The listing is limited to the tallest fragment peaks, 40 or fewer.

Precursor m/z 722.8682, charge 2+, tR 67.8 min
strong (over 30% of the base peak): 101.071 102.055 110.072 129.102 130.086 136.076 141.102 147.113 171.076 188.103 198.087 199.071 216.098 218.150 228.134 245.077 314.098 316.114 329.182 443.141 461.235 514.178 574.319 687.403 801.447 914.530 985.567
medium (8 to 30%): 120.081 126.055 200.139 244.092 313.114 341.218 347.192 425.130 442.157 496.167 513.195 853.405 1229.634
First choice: QSDEALNLLNEAK [high, 99%]
Mods: none
Molecular formula: C60H101N17O24
Calculated mass: 1443.7205 Da
Explained intensity: 85%
Neutral mass: 1443.722 Da
Residues the ladder does not order: Q1-S2, D3-E4
Fragment ions:
| m/z | ion |
|---|---|
| 101.071 | a(1) |
| 102.055 | imm E |
| 129.102 | y(1)-18 |
| 130.086 | y(1)-17 |
| 147.113 | y(1) |
| 188.103 | a(2) |
| 198.087 | b(2)-18 |
| 199.071 | b(2)-17 |
| 200.139 | y(2)-18 |
| 216.098 | b(2) |
| 218.150 | y(2) |
| 228.134 | int(LN) |
| 244.092 | int(NE) |
| 245.077 | int(DE) |
| 313.114 | b(3)-18 |
| 314.098 | b(3)-17 |
| 316.114 | int(DEA) |
| 329.182 | y(3)-18 |
| 341.218 | int(LNL) |
| 347.192 | y(3) |
| 442.157 | b(4)-18 |
| 443.141 | b(4)-17 |
| 461.235 | y(4) |
| 513.195 | b(5)-18 |
| 514.178 | b(5)-17 |
| 574.319 | y(5) |
| 687.403 | y(6) |
| 801.447 | y(7) |
| 853.405 | b(8)-18 |
| 914.530 | y(8) |
| 985.567 | y(9) |
| 1229.634 | y(11) |

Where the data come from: Digestion protease: trypsin. The data come from Q Exactive.